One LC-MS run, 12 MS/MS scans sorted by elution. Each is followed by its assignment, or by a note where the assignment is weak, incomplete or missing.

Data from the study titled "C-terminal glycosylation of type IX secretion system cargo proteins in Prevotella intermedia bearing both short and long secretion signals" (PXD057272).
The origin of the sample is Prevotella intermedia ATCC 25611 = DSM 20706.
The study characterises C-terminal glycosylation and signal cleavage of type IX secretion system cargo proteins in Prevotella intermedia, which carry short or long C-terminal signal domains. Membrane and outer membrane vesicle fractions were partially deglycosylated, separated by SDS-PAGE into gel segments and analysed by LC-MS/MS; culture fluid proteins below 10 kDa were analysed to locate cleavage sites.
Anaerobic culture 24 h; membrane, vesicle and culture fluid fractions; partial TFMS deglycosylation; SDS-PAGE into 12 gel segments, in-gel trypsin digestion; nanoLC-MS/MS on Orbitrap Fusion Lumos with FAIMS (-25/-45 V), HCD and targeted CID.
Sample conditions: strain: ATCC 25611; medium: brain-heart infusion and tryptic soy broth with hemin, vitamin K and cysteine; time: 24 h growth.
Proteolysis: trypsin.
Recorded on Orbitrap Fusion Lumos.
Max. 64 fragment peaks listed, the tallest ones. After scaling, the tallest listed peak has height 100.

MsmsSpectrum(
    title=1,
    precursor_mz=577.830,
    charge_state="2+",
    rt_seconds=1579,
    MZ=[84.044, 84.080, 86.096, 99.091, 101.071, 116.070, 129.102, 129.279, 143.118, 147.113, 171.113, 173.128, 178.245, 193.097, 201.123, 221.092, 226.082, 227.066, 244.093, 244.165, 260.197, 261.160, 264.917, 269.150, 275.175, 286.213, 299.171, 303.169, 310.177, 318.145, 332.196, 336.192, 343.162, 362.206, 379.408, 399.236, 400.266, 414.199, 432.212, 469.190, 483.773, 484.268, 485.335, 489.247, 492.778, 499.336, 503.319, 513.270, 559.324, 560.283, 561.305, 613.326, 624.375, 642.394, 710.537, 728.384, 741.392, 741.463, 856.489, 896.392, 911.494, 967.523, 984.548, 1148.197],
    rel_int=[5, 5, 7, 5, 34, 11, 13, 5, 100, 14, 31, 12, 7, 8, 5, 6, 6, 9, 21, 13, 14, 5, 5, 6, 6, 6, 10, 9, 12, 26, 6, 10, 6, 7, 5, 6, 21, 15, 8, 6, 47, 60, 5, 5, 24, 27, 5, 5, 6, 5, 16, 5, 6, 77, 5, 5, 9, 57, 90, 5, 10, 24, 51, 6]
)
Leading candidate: GIQDVE[Methyl]VRPK - strong
Chemical formula: C50H87N15O16; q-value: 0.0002; Neutral mass: 1153.645 Da
Ion assignments:
147.113: y1 +K
244.165: y2 +P
400.266: y3 +R
499.336: y4 +V
642.394: y5 +E[Methyl]
741.463: y6 +V
856.489: y7 +D
984.548: y8 +Q
492.778: y8^2+
171.113: b2 +GI
299.171: b3 +Q
414.199: b4 +D
513.270: b5 +V
911.494: b8 +E[Methyl]VR
129.102: y1-H2O
967.523: y8-NH3
483.773: y8-H2O^2+
484.268: y8-NH3^2+
143.118: a2
244.093: internal QD
343.162: internal QDV
399.236: internal E[Methyl]VR
84.044: imm. Q-NH3
84.080: imm. K-NH3
86.096: imm. L/I
101.071: imm. Q

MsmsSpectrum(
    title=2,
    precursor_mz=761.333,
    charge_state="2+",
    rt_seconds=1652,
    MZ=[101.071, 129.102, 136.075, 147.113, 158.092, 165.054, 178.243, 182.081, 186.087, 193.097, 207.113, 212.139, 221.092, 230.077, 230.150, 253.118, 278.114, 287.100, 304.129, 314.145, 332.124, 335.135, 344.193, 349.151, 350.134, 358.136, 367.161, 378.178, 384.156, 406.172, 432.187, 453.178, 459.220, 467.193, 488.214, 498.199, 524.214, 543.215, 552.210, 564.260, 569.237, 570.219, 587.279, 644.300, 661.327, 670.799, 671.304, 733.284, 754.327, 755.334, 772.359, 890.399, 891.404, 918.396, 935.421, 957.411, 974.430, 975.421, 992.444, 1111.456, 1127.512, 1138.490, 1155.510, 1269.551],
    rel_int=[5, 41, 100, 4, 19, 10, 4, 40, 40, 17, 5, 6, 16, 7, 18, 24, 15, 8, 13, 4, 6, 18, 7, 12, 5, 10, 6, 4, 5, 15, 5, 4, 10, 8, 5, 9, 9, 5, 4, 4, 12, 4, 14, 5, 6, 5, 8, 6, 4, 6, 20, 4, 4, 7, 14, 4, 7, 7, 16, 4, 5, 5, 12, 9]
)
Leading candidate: TKNDGAGQYGYNAY - very strong
Chemical formula: C66H92N18O24; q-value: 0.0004; Neutral mass: 1520.651 Da
Ion assignments:
182.081: y1 +Y
253.118: y2 +A
367.161: y3 +N
230.150: b2 +TK
344.193: b3 +N
459.220: b4 +D
587.279: b6 +GA
644.300: b7 +G
772.359: b8 +Q
935.421: b9 +Y
992.444: b10 +G
1155.510: b11 +Y
1269.551: b12 +N
670.799: b13^2+ +A
349.151: y3-H2O
350.134: y3-NH3
570.219: y5-NH3
733.284: y6-NH3
212.139: b2-H2O
755.334: b8-NH3
918.396: b9-NH3
974.430: b10-H2O
975.421: b10-NH3
488.214: b10-NH3^2+
1138.490: b11-NH3
1127.512: a11
158.092: internal GQ-CO
186.087: internal GQ
193.097: internal YG-CO
221.092: internal YG
230.077: internal ND
278.114: internal YN
287.100: internal NDG
314.145: internal GAGQ
335.135: internal GYN
358.136: internal NDGA
384.156: internal YGY
406.172: internal GQYG
498.199: internal YGYN
101.071: imm. Q
136.075: imm. Y
671.304: b13^2+ 13C

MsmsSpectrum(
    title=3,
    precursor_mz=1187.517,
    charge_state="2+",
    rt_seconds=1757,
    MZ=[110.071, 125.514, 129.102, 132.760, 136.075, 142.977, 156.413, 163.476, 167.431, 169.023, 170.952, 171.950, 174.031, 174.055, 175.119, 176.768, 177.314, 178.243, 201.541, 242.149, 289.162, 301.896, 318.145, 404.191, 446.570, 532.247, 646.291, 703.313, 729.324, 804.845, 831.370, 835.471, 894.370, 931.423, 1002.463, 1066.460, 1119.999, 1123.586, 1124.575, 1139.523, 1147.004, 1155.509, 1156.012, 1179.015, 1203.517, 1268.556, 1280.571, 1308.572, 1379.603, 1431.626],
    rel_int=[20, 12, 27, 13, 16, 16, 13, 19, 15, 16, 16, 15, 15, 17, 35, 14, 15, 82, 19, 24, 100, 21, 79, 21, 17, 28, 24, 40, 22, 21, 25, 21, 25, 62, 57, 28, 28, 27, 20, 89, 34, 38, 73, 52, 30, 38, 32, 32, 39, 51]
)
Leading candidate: VW[Dioxidation]FTGQQYEHATTM[Oxidation]NQDNR - strong
Chemical formula: C100H144N30O36S; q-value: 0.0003; Neutral mass: 2373.019 Da
Ion assignments:
175.119: y1 +R
289.162: y2 +N
404.191: y3 +D
532.247: y4 +Q
646.291: y5 +N
894.370: y7 +TM[Oxidation]
1066.460: y9 +AT
1203.517: y10 +H
318.145: b2 +VW[Dioxidation]
1308.572: b10
1379.603: b11 +A
729.324: y6-CH4SO
931.423: y8-CH4SO
1002.463: y9-CH4SO
1139.523: y10-CH4SO
1268.556: y11-CH4SO
1431.626: y12-CH4SO
1280.571: a10
1155.509: prec-CH4SO^2+
110.071: imm. H
136.075: imm. Y
1156.012: prec-CH4SO^2+ 13C

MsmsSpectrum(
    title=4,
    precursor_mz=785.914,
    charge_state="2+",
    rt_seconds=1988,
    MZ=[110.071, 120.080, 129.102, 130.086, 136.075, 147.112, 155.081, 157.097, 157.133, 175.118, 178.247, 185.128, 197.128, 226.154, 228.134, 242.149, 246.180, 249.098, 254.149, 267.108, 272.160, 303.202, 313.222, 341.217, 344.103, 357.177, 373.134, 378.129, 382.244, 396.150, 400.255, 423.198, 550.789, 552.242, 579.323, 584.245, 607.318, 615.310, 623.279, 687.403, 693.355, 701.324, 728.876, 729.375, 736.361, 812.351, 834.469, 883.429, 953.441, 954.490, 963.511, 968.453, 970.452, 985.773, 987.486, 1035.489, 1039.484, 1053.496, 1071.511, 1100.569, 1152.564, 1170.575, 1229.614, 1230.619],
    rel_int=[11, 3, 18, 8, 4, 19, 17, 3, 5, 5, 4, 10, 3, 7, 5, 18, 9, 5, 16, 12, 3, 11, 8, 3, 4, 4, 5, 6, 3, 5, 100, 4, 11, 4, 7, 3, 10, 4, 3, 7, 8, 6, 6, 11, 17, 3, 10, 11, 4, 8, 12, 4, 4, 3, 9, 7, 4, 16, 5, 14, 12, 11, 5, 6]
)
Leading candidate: IAGVEHEFSTVPGVK at M+1 - strong
Chemical formula: C71H112N18O22; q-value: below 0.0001; Neutral mass: 1569.813 Da (M+1 peak)
Ion assignments:
147.112: y1 +K
246.180: y2 +V
303.202: y3 +G
400.255: y4 +P
687.403: y7 +STV
834.469: y8 +F
963.511: y9 +E
1100.569: y10 +H
550.789: y10^2+
1229.614: y11 +E
615.310: y11^2+
693.355: y13^2+ +GV
728.876: y14^2+ +A
185.128: b2 +IA
242.149: b3 +G
341.217: b4 +V
607.318: b6 +EH
736.361: b7 +E
883.429: b8 +F
970.452: b9 +S
1071.511: b10 +T
1170.575: b11 +V
129.102: y1-H2O
130.086: y1-NH3
382.244: y4-H2O
1053.496: b10-H2O
1152.564: b11-H2O
157.133: a2
313.222: a4
579.323: a6
155.081: internal PG
157.097: internal GV
197.128: internal VP
228.134: internal AGV
249.098: internal EH-H2O
254.149: internal VPG
267.108: internal EH
357.177: internal AGVE
396.150: internal EHE
423.198: internal GVEH
110.071: imm. H
120.080: imm. F
729.375: y14^2+ 13C
1230.619: y11 13C

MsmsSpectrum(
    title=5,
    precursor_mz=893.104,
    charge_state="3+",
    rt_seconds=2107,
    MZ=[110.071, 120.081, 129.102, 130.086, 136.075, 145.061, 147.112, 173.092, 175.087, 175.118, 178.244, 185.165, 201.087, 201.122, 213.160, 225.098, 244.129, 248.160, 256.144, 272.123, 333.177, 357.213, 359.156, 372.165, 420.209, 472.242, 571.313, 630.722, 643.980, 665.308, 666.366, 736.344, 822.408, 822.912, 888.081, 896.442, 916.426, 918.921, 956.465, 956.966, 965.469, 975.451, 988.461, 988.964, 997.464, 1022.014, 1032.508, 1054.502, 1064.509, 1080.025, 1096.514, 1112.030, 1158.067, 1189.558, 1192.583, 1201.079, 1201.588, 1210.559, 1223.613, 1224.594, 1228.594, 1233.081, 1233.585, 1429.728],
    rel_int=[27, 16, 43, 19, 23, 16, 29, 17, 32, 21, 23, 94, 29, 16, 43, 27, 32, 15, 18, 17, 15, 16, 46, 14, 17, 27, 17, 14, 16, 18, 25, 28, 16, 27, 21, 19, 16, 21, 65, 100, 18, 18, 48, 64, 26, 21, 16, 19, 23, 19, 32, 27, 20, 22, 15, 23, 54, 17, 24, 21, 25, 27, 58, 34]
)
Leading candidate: LVSGVDIW[Oxidation]M[Oxidation]NTPTRPLEASGTSGEK - strong
Chemical formula: C114H185N31O41S; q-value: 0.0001; Neutral mass: 2676.290 Da
Ion assignments:
147.112: y1 +K
333.177: y3 +GE
420.209: y4 +S
665.308: y7 +SGT
736.344: y8 +A
1429.728: y14
822.912: y16^2+ +NT
997.464: y18^2+ +W[Oxidation]M[Oxidation]
1189.558: y22^2+
1233.081: y23^2+ +S
213.160: b2 +LV
357.213: b4 +SG
571.313: b6 +VD
1201.588: b23^2+
129.102: y1-H2O
130.086: y1-NH3
965.469: y18-CH4SO^2+
988.461: y18-H2O^2+
988.964: y18-NH3^2+
1201.079: y23-CH4SO^2+
1192.583: b23-H2O^2+
185.165: a2
244.129: internal VSG
272.123: internal GVD
359.156: internal SGVD
1233.585: y23^2+ 13C

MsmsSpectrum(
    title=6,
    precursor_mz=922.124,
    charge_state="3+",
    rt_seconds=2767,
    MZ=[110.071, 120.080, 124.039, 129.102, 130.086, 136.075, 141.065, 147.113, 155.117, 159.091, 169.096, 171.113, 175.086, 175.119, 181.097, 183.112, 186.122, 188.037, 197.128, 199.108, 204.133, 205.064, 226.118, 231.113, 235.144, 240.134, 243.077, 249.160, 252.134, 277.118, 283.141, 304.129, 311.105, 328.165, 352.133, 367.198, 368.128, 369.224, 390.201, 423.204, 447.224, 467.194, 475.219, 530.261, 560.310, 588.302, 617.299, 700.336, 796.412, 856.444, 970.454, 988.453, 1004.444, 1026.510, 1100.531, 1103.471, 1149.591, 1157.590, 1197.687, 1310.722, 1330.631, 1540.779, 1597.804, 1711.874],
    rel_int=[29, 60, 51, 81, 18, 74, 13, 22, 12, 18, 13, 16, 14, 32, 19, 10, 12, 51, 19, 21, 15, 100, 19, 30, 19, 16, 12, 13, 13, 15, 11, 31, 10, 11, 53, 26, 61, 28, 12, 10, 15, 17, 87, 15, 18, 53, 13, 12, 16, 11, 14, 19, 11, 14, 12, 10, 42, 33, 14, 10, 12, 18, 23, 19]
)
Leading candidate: GM[Dioxidation]FVPTFEIIGPIKVDHAYSYYGK - strong
Chemical formula: C131H190N28O36S; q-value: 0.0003; Neutral mass: 2763.350 Da
Ion assignments:
147.113: y1 +K
204.133: y2 +G
367.198: y3 +Y
530.261: y4 +Y
617.299: y5 +S
988.453: y8 +HAY
1103.471: y9 +D
1330.631: y11 +KV
1540.779: y13 +PI
1597.804: y14 +G
1149.591: y20^2+
368.128: b3 +GM[Dioxidation]F
467.194: b4 +V
129.102: y1-H2O
130.086: y1-NH3
186.122: y2-H2O
390.201: internal FEI
475.219: internal PTFE
588.302: internal PTFEI
110.071: imm. H
120.080: imm. F
136.075: imm. Y

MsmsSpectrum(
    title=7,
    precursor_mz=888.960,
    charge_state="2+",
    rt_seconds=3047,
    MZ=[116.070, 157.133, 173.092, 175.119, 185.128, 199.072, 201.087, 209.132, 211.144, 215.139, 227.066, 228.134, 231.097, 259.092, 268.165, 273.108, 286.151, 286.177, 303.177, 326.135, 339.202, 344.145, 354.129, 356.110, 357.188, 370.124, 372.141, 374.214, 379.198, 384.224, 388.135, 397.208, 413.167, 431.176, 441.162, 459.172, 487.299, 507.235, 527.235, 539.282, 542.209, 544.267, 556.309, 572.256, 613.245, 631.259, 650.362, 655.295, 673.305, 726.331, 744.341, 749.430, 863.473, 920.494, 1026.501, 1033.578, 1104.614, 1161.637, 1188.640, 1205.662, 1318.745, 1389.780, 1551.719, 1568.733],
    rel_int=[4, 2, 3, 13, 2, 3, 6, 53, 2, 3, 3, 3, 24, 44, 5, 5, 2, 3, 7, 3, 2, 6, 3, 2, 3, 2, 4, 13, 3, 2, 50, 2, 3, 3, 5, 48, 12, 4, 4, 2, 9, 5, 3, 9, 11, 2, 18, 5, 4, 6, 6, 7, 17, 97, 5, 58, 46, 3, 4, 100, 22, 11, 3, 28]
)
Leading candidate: unassigned
Neutral mass: 1775.905 Da

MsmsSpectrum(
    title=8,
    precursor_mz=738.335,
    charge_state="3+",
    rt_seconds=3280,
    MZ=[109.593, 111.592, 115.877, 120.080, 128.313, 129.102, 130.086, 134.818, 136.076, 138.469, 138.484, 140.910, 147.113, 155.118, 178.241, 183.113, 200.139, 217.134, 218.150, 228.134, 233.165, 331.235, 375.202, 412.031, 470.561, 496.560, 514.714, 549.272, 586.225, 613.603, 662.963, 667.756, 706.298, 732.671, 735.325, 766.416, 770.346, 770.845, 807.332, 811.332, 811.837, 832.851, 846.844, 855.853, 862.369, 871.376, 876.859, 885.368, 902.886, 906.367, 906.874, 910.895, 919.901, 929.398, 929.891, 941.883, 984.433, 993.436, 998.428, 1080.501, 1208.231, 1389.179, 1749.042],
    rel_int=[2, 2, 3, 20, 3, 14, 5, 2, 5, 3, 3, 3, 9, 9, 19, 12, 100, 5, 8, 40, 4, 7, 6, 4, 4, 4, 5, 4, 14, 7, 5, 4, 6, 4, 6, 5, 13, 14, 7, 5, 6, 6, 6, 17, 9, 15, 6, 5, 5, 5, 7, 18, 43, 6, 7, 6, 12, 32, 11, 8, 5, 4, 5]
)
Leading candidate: NIFPSDALC[Carbamidomethyl]DYLYSNALAK and a calcium ion in place of two protons (+37.947 Da), position not fixed by the fragments - weak
Neutral mass: 2211.983 Da
Ion assignments:
147.113: y1 +K
218.150: y2 +A
331.235: y3 +L
766.416: y7
770.346: y13^2+
871.376: y15^2+ +SD
919.901: y16^2+ +P
613.603: y16^3+
993.436: y17^2+ +F
228.134: b2 +NI
375.202: b3 +F
129.102: y1-H2O
130.086: y1-NH3
862.369: y15-H2O^2+
910.895: y16-H2O^2+
984.433: y17-H2O^2+
200.139: a2
120.080: imm. F
136.076: imm. Y
770.845: y13^2+ 13C

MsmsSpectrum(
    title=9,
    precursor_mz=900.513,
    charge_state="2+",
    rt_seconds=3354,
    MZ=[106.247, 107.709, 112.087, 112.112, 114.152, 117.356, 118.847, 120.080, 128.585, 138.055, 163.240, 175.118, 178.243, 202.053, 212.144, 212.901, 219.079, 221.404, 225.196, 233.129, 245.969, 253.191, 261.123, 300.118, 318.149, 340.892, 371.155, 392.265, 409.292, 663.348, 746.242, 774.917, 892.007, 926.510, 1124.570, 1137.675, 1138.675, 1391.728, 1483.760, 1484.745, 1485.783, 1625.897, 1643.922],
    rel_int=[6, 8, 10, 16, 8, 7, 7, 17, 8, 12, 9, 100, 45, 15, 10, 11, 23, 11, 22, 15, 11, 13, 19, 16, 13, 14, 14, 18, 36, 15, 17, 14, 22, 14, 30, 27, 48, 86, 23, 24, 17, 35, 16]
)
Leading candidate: [Delta:H(2)C(2)]-ILRPGISFLNPYIDR - very weak
Neutral mass: 1799.011 Da
Ion assignments:
175.118: y1 +R
663.348: y5
1124.570: y9
1391.728: y12 +PGI
253.191: b2 +[Delta:H(2)C(2)]-IL
409.292: b3 +R
1137.675: b10
1625.897: b14
392.265: b3-NH3
112.112: a1
225.196: a2
233.129: internal PY-CO
261.123: internal PY
112.087: imm. R-NH3
120.080: imm. F

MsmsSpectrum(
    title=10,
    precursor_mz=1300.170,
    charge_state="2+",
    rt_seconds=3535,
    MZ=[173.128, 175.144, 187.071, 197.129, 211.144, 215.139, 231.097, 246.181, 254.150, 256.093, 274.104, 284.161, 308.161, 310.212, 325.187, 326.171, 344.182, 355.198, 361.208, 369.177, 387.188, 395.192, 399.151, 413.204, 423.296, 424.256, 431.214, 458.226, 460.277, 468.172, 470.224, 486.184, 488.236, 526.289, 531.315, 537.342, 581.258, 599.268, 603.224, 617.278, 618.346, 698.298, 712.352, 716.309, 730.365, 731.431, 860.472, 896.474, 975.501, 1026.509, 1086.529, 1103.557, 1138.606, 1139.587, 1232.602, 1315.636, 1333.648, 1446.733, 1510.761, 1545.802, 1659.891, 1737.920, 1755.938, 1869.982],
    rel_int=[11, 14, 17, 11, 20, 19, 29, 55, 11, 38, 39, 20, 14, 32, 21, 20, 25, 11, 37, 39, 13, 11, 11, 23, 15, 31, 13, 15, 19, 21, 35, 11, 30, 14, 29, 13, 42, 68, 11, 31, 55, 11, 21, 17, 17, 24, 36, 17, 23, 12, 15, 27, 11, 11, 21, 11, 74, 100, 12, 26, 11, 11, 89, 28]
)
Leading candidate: unidentified
Neutral mass: 2598.325 Da

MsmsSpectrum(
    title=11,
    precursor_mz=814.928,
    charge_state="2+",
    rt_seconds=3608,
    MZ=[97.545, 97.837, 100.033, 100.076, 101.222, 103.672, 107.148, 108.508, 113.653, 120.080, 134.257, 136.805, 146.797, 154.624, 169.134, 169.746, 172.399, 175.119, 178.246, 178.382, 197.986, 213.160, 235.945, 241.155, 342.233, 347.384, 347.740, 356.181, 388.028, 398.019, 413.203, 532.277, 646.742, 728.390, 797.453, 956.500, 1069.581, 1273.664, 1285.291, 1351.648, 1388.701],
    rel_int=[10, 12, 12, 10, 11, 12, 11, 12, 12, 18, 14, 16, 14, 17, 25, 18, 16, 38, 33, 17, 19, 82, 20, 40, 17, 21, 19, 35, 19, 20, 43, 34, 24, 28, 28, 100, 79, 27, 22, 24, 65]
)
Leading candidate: [Delta:H(2)C(2)]-TLDGFIDIMHTIAR - moderate
Neutral mass: 1627.841 Da
Ion assignments:
175.119: y1 +R
728.390: y6
956.500: y8 +DI
1069.581: y9 +I
1273.664: y11 +GF
1388.701: y12 +D
241.155: b2 +[Delta:H(2)C(2)]-TL
356.181: b3 +D
413.203: b4 +G
100.076: a1
213.160: a2
120.080: imm. F

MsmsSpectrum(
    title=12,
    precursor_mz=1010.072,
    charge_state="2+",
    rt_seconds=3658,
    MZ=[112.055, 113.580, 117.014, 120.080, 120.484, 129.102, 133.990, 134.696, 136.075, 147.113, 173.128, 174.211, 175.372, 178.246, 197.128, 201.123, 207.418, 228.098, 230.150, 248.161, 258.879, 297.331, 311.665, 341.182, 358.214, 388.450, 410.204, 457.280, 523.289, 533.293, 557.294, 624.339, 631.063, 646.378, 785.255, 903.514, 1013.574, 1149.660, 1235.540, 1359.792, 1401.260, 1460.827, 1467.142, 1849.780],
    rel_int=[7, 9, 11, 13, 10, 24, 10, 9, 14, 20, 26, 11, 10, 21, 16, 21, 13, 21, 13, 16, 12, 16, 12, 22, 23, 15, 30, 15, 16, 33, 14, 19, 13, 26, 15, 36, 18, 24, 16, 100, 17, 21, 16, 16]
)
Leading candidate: SLSGTLTPLFVGSLIGEVTK - strong
Chemical formula: C92H155N21O29; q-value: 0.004; Neutral mass: 2018.129 Da
Ion assignments:
147.113: y1 +K
248.161: y2 +T
533.293: y5 +GEV
646.378: y6 +I
903.514: y9 +GSL
1149.660: y11 +FV
1359.792: y13 +PL
1460.827: y14 +T
201.123: b2 +SL
129.102: y1-H2O
230.150: y2-H2O
173.128: a2
358.214: internal PLF
457.280: internal PLFV
120.080: imm. F